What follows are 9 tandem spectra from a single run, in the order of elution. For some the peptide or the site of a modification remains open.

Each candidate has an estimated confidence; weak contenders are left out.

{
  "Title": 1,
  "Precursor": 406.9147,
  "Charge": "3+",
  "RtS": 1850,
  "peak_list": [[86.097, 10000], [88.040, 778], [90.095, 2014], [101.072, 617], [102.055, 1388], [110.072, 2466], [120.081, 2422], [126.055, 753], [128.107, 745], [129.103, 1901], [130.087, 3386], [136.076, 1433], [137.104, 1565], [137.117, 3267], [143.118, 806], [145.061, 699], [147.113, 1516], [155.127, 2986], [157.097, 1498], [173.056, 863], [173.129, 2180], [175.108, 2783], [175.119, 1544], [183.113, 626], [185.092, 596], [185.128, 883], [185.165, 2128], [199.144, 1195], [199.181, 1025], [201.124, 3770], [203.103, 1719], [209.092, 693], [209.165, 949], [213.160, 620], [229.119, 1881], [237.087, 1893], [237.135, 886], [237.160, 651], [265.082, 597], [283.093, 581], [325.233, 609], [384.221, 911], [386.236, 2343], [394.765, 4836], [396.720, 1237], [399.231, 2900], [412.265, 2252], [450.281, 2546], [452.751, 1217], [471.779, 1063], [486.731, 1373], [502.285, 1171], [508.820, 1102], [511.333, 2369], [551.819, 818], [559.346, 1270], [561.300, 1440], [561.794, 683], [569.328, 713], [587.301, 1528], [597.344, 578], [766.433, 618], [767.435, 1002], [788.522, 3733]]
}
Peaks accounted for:
155.127,y1
788.522,y7
394.765,y7++
508.820,y9++
559.346,y10++
203.103,b2
137.117,y1-H2O
450.281,y8-H2O++
185.092,b2-H2O
175.108,a2
102.055,immonium E
Proposed sequence: TTVEPTK[Label:13C(6)15N(2)]VTVK[Label:13C(6)15N(2)]
Estimated probability: 45%
Runners-up: none

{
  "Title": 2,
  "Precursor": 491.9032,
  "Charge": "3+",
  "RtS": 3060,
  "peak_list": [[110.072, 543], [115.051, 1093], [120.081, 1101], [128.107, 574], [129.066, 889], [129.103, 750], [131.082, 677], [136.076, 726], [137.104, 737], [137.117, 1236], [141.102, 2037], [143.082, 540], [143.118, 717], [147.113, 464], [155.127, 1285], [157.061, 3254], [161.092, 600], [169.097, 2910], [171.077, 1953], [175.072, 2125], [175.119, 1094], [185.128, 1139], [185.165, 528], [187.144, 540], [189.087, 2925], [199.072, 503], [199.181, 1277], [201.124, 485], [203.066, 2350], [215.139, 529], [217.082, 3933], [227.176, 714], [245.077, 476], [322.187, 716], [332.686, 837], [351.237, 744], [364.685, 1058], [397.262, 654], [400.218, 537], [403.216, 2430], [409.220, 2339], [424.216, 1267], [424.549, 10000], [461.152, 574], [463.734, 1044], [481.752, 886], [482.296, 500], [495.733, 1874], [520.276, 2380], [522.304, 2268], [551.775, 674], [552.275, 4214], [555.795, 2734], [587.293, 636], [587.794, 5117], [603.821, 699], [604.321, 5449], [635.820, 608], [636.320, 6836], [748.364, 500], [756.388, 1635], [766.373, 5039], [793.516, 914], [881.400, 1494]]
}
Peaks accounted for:
185.128,y1
351.237,y2
364.685,y5++
495.733,y7++
552.275,y8++
587.794,y9++
636.320,y10++
424.549,y10+++
203.066,b2
332.686,y5-CH4SO++
463.734,y7-CH4SO++
520.276,y8-CH4SO++
555.795,y9-CH4SO++
604.321,y10-CH4SO++
175.072,a2
120.081,immonium F
Proposed sequence: SDPAIFDM[Oxidation]TER[Label:13C(6)15N(4)]R[Label:13C(6)15N(4)]
Estimated probability: 99%
Runners-up: none
Backbone bonds with an ion: 7 of 11
Source protein: procollagen-proline 4-dioxygenase (PH4alphaEFB, Q9VA69)

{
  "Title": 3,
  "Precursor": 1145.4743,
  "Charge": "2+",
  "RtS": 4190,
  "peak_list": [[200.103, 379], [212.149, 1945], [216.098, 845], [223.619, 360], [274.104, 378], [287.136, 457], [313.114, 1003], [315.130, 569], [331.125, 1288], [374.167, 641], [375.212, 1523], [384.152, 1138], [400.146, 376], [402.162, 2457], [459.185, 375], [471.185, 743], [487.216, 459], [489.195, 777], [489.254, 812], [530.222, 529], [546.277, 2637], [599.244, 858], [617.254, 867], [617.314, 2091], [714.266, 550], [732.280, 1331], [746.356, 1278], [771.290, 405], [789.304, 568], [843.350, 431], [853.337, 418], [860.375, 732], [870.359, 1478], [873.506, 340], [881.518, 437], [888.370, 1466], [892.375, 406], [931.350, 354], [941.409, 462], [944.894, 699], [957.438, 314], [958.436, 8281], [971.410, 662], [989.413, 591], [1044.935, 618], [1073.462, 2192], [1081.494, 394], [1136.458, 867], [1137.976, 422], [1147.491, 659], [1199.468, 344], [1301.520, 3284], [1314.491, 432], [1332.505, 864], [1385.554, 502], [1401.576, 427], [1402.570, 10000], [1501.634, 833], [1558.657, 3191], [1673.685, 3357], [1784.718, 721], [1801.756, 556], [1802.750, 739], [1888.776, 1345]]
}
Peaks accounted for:
212.149,y2
375.212,y3
489.254,y4
546.277,y5
617.314,y6
746.356,y7
958.436,y9
1073.462,y10
1301.520,y11
1402.570,y12
1501.634,y13
1558.657,y14
1673.685,y15
1801.756,y16
1888.776,y17
944.894,y17++
274.104,b3
331.125,b4
402.162,b5
489.195,b6
617.254,b7
732.280,b8
789.304,b9
888.370,b10
989.413,b11
1332.505,b13
941.409,y9-NH3
1385.554,y12-NH3
1784.718,y16-NH3
892.375,y16-H2O++
313.114,b4-H2O
384.152,b5-H2O
471.185,b6-H2O
599.244,b7-H2O
714.266,b8-H2O
771.290,b9-H2O
870.359,b10-H2O
971.410,b11-H2O
1199.468,b12-H2O
1314.491,b13-H2O
374.167,a5
860.375,a10
1136.458,p-H2O++
200.103,int. AGA
216.098,int. SQ
287.136,int. ASQ
315.130,int. DAGA
1802.750,y16 M+1
Proposed sequence: SDAGASQDGVTC[Nethylmaleimide]DPDEAGNYGK[Label:13C(6)15N(2)]
Estimated probability: 99%
Runners-up: none
Backbone bonds with an ion: 17 of 21

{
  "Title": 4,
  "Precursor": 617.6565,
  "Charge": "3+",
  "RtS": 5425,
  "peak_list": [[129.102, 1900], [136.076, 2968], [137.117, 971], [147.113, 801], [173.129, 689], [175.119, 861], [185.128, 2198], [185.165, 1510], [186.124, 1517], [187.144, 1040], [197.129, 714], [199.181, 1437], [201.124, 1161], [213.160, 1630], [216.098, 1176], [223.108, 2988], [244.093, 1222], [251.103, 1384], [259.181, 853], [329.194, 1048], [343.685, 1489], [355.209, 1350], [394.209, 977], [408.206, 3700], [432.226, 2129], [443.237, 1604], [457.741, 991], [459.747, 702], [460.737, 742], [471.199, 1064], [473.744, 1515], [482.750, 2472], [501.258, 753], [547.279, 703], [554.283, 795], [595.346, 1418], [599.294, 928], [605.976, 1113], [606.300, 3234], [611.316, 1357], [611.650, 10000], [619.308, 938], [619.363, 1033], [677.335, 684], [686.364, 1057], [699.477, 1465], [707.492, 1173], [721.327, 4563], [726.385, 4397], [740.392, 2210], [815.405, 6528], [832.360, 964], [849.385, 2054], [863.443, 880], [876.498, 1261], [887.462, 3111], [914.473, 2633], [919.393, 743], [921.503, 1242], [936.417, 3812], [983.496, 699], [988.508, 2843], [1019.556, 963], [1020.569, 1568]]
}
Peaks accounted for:
185.128,y1
740.392,y6
887.462,y7
988.508,y8
595.346,b5
726.385,b6
863.443,b7
432.226,b7++
482.750,b8++
677.335,b11++
554.283,y9-H2O++
473.744,b8-H2O++
547.279,b9-H2O++
611.650,p-H2O+++
Proposed sequence: R[Label:13C(6)15N(4)]LESVMHTFQNAIER[Label:13C(6)15N(4)]
Estimated probability: 99%
Runners-up: none
Backbone bonds with an ion: 7 of 14
Source protein: RE66761p (Tom70, Q8MT29)

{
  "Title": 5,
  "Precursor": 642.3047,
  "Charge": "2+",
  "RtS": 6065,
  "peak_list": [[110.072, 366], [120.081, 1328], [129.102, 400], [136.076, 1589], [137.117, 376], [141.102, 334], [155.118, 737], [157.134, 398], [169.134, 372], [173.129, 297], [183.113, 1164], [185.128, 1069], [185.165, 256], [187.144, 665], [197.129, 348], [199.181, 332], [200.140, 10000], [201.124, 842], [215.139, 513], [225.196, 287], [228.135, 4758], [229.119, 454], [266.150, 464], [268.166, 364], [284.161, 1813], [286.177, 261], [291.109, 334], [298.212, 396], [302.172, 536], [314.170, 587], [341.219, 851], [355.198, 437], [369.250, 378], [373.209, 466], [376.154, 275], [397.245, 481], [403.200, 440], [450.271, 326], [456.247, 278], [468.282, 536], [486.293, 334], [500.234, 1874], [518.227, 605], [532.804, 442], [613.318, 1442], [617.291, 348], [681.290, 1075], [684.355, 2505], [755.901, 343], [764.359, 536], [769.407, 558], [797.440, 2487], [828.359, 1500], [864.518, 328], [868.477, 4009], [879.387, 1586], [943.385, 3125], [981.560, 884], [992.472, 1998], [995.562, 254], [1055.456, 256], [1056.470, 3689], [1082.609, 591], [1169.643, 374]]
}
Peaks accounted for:
185.128,y1
403.200,y3
518.227,y4
681.290,y5
828.359,y6
943.385,y7
1056.470,y8
228.135,b2
341.219,b3
456.247,b4
617.291,y5-CH4SO
764.359,y6-CH4SO
879.387,y7-CH4SO
992.472,y8-CH4SO
200.140,a2
201.124,int. ID-CO
229.119,int. ID
120.081,immonium F
136.076,immonium Y
Proposed sequence: NIIDFYDM[Oxidation]AR[Label:13C(6)15N(4)]
Estimated probability: 99%
Runners-up: none
Backbone bonds with an ion: 7 of 9
Source protein: V-type proton ATPase catalytic subunit A isoform 2 (Vha68-2, Q27331)

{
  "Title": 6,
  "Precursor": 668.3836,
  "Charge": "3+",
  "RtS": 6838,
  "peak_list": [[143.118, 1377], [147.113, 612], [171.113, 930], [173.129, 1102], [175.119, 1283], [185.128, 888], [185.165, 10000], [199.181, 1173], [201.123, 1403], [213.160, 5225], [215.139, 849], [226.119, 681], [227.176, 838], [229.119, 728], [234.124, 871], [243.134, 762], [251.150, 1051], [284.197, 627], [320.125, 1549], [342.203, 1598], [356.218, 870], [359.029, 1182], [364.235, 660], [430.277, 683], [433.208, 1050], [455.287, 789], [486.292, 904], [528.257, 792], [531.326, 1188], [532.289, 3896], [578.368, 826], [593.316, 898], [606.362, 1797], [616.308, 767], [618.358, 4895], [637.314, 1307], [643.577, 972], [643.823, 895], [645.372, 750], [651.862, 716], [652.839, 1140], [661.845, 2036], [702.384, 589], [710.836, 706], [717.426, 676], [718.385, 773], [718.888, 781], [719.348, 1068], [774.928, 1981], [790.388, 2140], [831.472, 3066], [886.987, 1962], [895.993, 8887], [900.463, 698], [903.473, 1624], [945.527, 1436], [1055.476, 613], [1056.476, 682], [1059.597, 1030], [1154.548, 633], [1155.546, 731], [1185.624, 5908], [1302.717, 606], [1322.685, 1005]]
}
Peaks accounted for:
175.119,y1
430.277,y4
531.326,y5
618.358,y6
717.426,y7
831.472,y8
1185.624,y11
593.316,y11++
1322.685,y12
661.845,y12++
718.385,y13++
774.928,y14++
895.993,y16++
945.527,y17++
213.160,b2
342.203,b3
455.287,b4
652.839,y12-H2O++
886.987,y16-H2O++
185.165,a2
185.128,int. AL
199.181,int. LL-CO
201.123,int. VE-CO
215.139,int. EL-CO
227.176,int. LL
229.119,int. VE
243.134,int. EL
251.150,int. LH
356.218,int. ELL
364.235,int. LLH
718.888,y13++ M+1
Proposed sequence: LVELLLHPQ[Deamidated]QNVSTAALR
Estimated probability: 30%
Runners-up: LVELLLHPQQ[Deamidated]NVSTAALR [30%]; LVELLIHPQQ[Deamidated]NVSTAALR [30%]; LVELLLHPQQN[Deamidated]VSTAALR [5%]

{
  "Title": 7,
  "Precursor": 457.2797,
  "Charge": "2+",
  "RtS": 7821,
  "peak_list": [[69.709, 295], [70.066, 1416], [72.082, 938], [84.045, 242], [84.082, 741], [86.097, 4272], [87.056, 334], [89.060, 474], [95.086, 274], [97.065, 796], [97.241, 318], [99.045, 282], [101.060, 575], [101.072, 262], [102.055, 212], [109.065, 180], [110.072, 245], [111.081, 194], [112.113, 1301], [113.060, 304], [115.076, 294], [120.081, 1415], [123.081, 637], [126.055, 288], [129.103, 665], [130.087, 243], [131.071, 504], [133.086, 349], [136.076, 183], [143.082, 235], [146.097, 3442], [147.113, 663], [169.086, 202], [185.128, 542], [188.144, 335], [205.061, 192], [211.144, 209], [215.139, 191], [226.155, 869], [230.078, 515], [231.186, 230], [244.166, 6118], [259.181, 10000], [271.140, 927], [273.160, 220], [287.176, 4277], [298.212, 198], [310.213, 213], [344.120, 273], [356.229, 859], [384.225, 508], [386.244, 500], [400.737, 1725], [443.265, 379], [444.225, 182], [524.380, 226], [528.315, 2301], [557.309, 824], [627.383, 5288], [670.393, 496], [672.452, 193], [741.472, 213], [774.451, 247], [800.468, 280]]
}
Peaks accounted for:
147.113,y1
244.166,y2
528.315,y5
627.383,y6
774.451,y7
287.176,b2
386.244,b3
443.265,b4
557.309,b5
670.393,b6
129.103,y1-H2O
130.087,y1-NH3
226.155,y2-H2O
112.113,a1
259.181,a2
211.144,int. IP
271.140,int. VGN
384.225,int. VGNI
70.066,immonium P
72.082,immonium V
84.082,immonium K-NH3
86.097,immonium L/I
87.056,immonium N
120.081,immonium F
Proposed sequence: [Delta:H(2)C(2)]-LFVGNIPK
Estimated probability: 80%
Runners-up: none

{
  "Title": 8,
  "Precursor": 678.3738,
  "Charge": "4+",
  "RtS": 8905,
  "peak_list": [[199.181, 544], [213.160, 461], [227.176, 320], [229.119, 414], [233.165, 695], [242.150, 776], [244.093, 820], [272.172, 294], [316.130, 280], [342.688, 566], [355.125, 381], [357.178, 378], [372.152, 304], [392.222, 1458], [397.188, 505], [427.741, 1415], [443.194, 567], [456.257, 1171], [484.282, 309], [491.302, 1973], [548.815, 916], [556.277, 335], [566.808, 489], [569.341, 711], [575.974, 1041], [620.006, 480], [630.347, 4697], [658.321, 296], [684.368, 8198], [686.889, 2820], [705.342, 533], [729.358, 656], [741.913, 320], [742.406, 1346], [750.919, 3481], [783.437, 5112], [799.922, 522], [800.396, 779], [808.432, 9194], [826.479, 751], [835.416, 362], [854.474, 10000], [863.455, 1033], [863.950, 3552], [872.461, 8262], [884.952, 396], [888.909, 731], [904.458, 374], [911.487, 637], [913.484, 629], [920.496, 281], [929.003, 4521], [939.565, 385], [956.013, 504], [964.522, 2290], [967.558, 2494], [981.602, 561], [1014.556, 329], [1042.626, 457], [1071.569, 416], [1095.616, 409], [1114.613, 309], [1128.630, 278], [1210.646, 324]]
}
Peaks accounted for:
272.172,y2
981.602,y8
491.302,y8++
548.815,y9++
630.347,y10++
686.889,y11++
750.919,y12++
808.432,y13++
872.461,y14++
929.003,y15++
964.522,y16++
1071.569,y18++
456.257,b4
569.341,b5
684.368,b6
342.688,b6++
783.437,b7
392.222,b7++
854.474,b8
427.741,b8++
967.558,b9
484.282,b9++
1095.616,b10
1210.646,b11
741.913,y12-H2O++
742.406,y12-NH3++
799.922,y13-NH3++
863.455,y14-H2O++
863.950,y14-NH3++
920.496,y15-NH3++
956.013,y16-NH3++
826.479,a8
939.565,a9
213.160,int. VL
229.119,int. EV
242.150,int. LQ
244.093,int. QD
357.178,int. LQD
372.152,int. QDQ
Proposed sequence: RAEVLDVALQDQIYDQLAQLRPR
Estimated probability: 99%
Runners-up: none
Backbone bonds with an ion: 13 of 22
Source protein: Inositol-3-phosphate synthase (Inos, O97477)

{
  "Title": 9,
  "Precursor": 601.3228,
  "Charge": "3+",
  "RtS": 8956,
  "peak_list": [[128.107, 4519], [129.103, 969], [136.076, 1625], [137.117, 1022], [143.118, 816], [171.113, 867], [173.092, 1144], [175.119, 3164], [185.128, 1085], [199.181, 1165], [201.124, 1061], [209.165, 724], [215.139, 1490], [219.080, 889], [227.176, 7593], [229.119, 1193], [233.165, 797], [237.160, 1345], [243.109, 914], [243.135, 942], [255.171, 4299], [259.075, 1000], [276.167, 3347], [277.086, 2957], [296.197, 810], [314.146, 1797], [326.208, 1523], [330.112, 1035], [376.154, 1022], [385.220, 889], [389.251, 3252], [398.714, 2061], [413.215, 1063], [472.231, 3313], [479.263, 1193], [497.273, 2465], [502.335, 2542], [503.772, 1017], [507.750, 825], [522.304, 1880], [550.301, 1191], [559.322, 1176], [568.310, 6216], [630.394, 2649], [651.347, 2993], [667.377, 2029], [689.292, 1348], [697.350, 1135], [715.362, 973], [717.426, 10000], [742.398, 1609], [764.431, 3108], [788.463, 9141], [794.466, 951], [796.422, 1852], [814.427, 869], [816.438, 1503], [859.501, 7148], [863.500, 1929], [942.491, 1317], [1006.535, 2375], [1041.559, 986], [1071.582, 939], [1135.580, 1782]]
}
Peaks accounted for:
175.119,y1
276.167,y2
389.251,y3
502.335,y4
630.394,y5
717.426,y6
788.463,y7
859.501,y8
1006.535,y9
503.772,y9++
1135.580,y10
255.171,b2
326.208,b3
497.273,b6
568.310,b7
667.377,b8
796.422,b9
1071.582,y10-CH4SO
237.160,b2-H2O
479.263,b6-H2O
550.301,b7-H2O
128.107,a1
227.176,a2
143.118,int. VA-CO
171.113,int. VA
201.124,int. VE-CO
215.139,int. LT
219.080,int. M[Oxidation]A
229.119,int. VE
243.109,int. AGGG
259.075,int. EM[Oxidation]-H2O
277.086,int. EM[Oxidation]
376.154,int. VEM[Oxidation]
Proposed sequence: [Acetyl]-LVAGGGAVEM[Oxidation]AASQLLTR
Estimated probability: 50%
Runners-up: none

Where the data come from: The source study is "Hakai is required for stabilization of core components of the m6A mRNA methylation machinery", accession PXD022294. The sample was prepared from Drosophila melanogaster. Recorded for this sample: strain: S2R+; material: cells; silac mix: Hakai knockdown (heavy) vs lacZ control knockdown (light), forward. For digestion, trypsin was used. The spectra come from Q Exactive Plus, and fragmentation was by HCD.